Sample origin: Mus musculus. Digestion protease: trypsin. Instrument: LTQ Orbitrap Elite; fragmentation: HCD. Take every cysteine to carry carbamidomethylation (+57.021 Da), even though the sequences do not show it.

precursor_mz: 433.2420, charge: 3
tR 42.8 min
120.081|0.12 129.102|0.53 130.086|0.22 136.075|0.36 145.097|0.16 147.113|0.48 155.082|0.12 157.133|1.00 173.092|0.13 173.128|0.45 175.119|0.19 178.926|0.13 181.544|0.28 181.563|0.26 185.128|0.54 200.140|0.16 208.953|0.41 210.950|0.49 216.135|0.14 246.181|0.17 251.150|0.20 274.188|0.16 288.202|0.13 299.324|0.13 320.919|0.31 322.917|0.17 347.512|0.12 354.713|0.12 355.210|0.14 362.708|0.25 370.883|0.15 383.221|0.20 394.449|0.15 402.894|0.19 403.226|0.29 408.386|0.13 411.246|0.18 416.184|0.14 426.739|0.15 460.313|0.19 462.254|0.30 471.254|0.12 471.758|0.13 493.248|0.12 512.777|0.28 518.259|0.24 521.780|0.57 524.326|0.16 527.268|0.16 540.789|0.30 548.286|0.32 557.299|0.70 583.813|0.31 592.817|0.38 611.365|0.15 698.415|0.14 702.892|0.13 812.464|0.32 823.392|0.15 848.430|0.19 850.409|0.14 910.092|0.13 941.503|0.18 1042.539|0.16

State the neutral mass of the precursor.
1296.704 Da, the result of (m/z minus 1.00728) times 3.

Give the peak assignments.
157.133 = a(2) | 557.299 = y(10)(2+) | 521.780 = y(9)(2+) | 185.128 = b(2) | 129.102 = y(1)-H2O | 147.113 = y(1) | 592.817 = y(11)(2+) | 812.464 = y(7) | 548.286 = y(10)-H2O(2+) | 583.813 = y(11)-H2O(2+) | 462.254 = y(8)-H2O(2+) | 512.777 = y(9)-H2O(2+) | 518.259 = b(10)-NH3(2+) | 130.086 = y(1)-NH3 | 460.313 = y(4) | 941.503 = y(8) | 246.181 = y(2) | 145.097 = internal AT-CO | 1042.539 = y(9) | 698.415 = y(6) | 173.092 = internal AT | 471.758 = y(8)(2+)+i | 155.082 = internal AT-H2O | 471.254 = y(8)(2+)

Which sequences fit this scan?
LAATENTHTLVK - high

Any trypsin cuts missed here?
It has none.